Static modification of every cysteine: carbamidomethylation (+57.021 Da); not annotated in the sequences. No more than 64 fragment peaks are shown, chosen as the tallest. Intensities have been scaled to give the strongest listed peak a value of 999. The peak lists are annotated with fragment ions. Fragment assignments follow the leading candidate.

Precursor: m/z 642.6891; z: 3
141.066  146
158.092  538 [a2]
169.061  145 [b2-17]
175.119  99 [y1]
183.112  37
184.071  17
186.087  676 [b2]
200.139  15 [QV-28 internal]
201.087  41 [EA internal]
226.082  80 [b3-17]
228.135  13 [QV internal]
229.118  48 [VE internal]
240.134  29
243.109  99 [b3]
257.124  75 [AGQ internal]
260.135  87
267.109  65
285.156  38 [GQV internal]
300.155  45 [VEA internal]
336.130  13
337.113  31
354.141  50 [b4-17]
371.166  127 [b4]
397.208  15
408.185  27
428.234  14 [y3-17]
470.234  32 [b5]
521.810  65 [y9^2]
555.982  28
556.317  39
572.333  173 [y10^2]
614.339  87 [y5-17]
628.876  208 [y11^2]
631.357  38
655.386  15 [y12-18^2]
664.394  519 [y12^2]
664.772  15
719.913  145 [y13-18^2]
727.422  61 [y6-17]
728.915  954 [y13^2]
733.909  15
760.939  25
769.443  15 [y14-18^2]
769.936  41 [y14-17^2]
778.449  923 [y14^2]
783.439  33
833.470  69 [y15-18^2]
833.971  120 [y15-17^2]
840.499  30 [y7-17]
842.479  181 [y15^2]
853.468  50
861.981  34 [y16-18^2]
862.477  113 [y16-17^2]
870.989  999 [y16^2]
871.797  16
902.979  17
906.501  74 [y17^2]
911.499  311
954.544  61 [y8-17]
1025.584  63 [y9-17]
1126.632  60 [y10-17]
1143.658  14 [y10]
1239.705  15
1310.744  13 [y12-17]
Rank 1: NAGQVEALTANLISVNRR - 0.99
Modified residues: none
Elemental formula: C80H140N28O27
Mass error: +0.6 ppm
Matched intensity: 87%
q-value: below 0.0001
Species: Frankia alni
Order not shown by the fragments: A10-R17

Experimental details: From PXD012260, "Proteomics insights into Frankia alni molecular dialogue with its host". Species of origin: Frankia alni ACN14a. Protein digestion was performed with trypsin. The instrument was Q Exactive.